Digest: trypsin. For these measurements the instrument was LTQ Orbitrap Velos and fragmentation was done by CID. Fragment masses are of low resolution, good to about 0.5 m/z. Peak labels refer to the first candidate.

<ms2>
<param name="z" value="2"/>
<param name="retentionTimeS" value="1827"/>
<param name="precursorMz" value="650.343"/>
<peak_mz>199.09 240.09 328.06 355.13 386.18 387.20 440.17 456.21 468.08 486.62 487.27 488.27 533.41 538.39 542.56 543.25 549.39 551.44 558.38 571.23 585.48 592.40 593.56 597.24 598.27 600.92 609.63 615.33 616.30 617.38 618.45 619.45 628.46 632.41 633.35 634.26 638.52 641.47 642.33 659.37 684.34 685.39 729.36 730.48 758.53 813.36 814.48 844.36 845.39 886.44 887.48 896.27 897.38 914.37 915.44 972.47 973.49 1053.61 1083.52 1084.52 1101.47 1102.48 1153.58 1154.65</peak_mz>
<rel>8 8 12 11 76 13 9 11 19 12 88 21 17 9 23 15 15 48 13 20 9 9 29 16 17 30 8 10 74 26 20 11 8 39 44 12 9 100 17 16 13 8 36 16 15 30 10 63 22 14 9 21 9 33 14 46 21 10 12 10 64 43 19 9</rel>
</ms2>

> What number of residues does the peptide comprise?
Length: 12 residues.

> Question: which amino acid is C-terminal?
Lysine [K].

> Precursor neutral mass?
Evaluating 2 × (m/z − 1.00728) gives 1298.671 Da.

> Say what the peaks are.
641.47 = precursor-H2O 2+, 487.27 = y5, 386.18 = y4, 616.30 = y6, 1101.47 = y10, 844.36 = y8, 551.44 = y10 2+, 972.47 = y9, 1102.48 = y10 iso1, 729.36 = y7, 914.37 = b8, 813.36 = b7, 600.92 = y11 2+, 617.38 = y6 iso1, 845.39 = y8 iso1, 488.27 = y5 iso1, 973.49 = y9 iso1, 571.23 = b5, 1153.58 = b11, 598.27 = y6-H2O, 730.48 = y7 iso1, 543.25 = a5, 886.44 = a8, 915.44 = b8 iso1, 387.20 = y4 iso1, 684.34 = b6, 328.06 = b3, 1083.52 = y10-H2O, 456.21 = b4, 814.48 = b7 iso1, 1154.65 = b11 iso1, 199.09 = b2

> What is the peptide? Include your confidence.
VVEQDLETPAAK
Estimated probability: 0.99

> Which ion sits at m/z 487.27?
Ion: y5. m/z: 487.27. Corresponds to the last 5 residues (TPAAK), charge 1+.